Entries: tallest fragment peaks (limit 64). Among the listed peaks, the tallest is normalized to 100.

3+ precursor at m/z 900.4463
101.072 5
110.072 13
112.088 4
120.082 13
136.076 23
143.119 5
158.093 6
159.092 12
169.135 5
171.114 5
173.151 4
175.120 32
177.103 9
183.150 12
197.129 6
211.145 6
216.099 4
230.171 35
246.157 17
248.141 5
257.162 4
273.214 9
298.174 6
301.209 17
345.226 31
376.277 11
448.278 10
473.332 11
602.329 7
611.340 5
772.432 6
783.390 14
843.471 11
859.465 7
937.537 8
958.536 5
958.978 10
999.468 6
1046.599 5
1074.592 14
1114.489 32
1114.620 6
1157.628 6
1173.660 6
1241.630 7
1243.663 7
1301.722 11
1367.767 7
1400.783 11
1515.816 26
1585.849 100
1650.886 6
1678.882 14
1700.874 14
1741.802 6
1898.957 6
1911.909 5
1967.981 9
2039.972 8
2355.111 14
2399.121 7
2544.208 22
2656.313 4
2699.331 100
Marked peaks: 175.12 = y1 | 345.23 = y3 | 859.47 = y8 | 958.54 = y9 | 1114.62 = y11 | 1243.66 = y12 | 1585.85 = y14 | 1700.87 = y15 | 958.98 = y17(2+) | 2399.12 = y21 | 301.21 = b1 | 448.28 = b2 | 611.34 = b3 | 783.39 = b5 | 999.47 = b7 | 1114.49 = b8 | 1741.80 = b13 | 1911.91 = b15 | 2039.97 = b16 | 2355.11 = b19 | 158.09 = y1-NH3 | 257.16 = y2-NH3 | 1898.96 = y17-H2O | 273.21 = a1 | 2699.33 = prec | 143.12 = internal VA-CO | 171.11 = internal VA | 101.07 = immonium Q | 112.09 = immonium R-NH3 | 120.08 = immonium F | 136.08 = immonium Y | 159.09 = immonium W | 230.17 = tag ion
Suggested sequence: (tmt)-AFYGDTDDWREGVVAQVTDAVR (99%)
Mods: a TMT 6/10/11-plex tag on the N-terminus
Theoretical neutral mass: 2698.3190 Da
Share of listed intensity explained: 66%
Bonds covered: 14 of 21
Source protein: DUF2817 domain-containing protein (H16_A2094, Q0K9X8)
Organism: Cupriavidus necator
Residues whose order the peaks leave open: G4-D5, T6-D7, W9-R10, G12-V13, V17-D19, A20-V21

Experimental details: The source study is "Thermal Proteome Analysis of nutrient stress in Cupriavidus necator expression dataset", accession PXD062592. The sample was obtained from Cupriavidus necator H16. Enzymatic digestion was performed using trypsin. Tandem mass spectra were obtained on Q Exactive. Fragments with a clear isotope pattern were recalculated as singly charged ions.